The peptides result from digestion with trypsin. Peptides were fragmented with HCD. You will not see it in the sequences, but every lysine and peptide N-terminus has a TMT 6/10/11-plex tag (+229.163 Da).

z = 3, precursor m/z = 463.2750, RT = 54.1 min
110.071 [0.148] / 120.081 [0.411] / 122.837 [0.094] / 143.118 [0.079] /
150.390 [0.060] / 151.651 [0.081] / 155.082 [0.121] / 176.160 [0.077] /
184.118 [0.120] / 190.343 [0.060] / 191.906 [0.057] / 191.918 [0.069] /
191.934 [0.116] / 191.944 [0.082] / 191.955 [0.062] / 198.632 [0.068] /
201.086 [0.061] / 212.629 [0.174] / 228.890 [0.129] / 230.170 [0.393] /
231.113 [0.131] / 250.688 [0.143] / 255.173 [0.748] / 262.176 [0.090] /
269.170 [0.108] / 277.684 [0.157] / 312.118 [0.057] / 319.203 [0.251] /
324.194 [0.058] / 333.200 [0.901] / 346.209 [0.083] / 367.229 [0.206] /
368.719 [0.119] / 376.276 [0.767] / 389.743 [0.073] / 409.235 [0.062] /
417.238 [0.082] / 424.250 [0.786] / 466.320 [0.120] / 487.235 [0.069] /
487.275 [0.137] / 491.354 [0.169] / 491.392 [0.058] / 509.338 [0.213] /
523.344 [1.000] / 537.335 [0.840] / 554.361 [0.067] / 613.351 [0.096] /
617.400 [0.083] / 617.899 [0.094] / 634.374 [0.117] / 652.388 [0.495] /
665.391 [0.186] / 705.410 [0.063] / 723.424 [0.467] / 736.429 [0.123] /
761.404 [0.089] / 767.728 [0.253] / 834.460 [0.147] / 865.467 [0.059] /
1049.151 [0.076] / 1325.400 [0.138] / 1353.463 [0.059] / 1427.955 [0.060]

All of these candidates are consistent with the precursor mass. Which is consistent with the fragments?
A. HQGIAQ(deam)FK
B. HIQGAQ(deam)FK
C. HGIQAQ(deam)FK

Option: C; peptide: HGIQAQ(deam)FK.

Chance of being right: 99%
Peak annotations: 110.071 [immonium H], 120.081 [immonium F], 184.118 [b1++], 201.086 [int(AQ(deam))], 212.629 [b2++], 230.170 [intact tag], 262.176 [y2++], 269.170 [b3++], 324.194 [b4-H2O++], 333.200 [b4++], 367.229 [b1+], 368.719 [b5++], 376.276 [y1+], 424.250 [b2+], 509.338 [a3+], 523.344 [y2+], 537.335 [b3+], 634.374 [y3-H2O+], 652.388 [y3+], 665.391 [b4+], 705.410 [y4-H2O+], 723.424 [y4+], 736.429 [b5+], 834.460 [y5-NH3+], 865.467 [b6+]